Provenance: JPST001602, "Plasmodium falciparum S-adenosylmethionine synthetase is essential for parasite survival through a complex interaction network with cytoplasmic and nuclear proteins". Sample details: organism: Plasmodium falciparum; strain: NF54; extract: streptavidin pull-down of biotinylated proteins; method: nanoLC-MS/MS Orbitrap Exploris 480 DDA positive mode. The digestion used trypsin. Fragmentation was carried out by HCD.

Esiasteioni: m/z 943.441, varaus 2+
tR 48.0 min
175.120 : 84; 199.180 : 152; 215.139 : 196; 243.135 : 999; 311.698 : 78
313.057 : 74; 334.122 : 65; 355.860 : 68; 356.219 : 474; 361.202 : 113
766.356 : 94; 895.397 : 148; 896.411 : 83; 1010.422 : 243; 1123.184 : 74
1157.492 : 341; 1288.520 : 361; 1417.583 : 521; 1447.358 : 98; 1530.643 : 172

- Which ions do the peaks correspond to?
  {"175.120": "y1 +R", "361.202": "y2 +W", "766.356": "y5 +FEE", "895.397": "y6 +E", "1010.422": "y7 +D", "1157.492": "y8 +F", "1288.520": "y9 +M", "1417.583": "y10 +E", "1530.643": "y11 +I", "243.135": "b2 +IE", "356.219": "b3 +L", "215.139": "a2"}

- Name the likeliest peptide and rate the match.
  {"IELIEMFDEFEEWR": 0.99}

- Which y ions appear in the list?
  y1, y2, y5, y6, y7, y8, y9, y10 and y11.